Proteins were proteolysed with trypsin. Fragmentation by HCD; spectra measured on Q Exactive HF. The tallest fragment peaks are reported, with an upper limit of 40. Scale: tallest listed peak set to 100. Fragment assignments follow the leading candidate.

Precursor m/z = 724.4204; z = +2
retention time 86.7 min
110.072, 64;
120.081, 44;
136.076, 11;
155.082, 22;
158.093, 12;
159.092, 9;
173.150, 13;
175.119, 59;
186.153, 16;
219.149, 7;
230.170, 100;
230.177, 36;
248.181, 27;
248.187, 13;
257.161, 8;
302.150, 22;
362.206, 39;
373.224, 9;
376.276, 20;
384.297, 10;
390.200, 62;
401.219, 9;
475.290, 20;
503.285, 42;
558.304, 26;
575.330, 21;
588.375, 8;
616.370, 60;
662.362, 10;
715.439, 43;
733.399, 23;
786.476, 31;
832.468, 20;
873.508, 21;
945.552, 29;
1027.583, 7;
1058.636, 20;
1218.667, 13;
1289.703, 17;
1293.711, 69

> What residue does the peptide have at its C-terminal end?
Arginine, R.

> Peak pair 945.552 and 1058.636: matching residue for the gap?
Taking the difference yields 113.084, in agreement with leucine or isoleucine (L/I), residue mass 113.084.

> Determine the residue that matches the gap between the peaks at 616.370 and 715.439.
The spacing of 99.069 matches valine (V), whose residue mass is 99.068.

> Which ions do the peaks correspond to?
175.119: y1 +R, 575.330: y5, 662.362: y6 +S, 733.399: y7 +A, 832.468: y8 +V, 945.552: y9 +L, 1058.636: y10 +I, 390.200: b1 +[TMT6plex]-C[Carbamidomethyl], 503.285: b2 +I, 616.370: b3 +L, 715.439: b4 +V, 786.476: b5 +A, 873.508: b6 +S, 1027.583: b8 +PG, 158.093: y1-NH3, 257.161: y2-NH3, 558.304: y5-NH3, 362.206: a1, 475.290: a2, 588.375: a3, 155.082: int. PG, 302.150: int. PGF, 401.219: int. PGFV, 120.081: Imm-F, 230.170: whole tag

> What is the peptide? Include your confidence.
[TMT6plex]-C[Carbamidomethyl]ILVASPGFVR
Assignment confidence: 99%

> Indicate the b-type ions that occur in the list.
b1, b2, b3, b4, b5, b6 and b8.

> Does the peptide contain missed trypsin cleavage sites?
None.

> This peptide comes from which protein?
Protein pelota homolog (PELO, Q9BRX2), residues 204 to 214.